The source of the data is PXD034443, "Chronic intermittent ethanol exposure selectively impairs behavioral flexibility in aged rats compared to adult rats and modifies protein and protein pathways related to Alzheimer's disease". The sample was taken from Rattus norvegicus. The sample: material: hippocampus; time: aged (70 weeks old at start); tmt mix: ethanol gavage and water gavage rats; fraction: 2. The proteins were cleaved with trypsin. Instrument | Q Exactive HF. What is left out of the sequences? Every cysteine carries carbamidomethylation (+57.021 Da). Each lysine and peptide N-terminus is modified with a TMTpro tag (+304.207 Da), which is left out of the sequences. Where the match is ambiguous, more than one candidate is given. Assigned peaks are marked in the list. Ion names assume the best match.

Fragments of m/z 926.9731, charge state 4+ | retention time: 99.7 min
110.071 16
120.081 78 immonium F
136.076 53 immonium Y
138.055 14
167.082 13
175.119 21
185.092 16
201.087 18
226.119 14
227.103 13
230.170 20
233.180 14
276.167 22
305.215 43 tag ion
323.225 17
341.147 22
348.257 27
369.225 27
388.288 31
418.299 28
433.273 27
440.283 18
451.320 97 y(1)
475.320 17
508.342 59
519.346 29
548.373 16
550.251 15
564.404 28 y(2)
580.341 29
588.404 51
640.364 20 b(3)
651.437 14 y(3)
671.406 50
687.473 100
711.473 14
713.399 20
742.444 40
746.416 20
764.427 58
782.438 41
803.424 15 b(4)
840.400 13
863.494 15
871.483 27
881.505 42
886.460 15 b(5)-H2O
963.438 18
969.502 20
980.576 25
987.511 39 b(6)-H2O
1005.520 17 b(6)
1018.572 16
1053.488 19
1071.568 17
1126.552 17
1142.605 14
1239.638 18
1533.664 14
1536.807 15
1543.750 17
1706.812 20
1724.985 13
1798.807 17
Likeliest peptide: FTSYTTILPEDGGPYTNSILFDSDDSIK (prob. 0.90)
PTMs: only the fixed ones
Error: -0.2 ppm
Bonds covered: 6 of 27
From protein: Transmembrane protein 132B (Tmem132b, A0A0G2K3D9)
Protein positions: 1026-1053
Species: Rattus norvegicus
Measured neutral mass: 3703.863 Da
Order taken from the database: F1-S3, I7-D25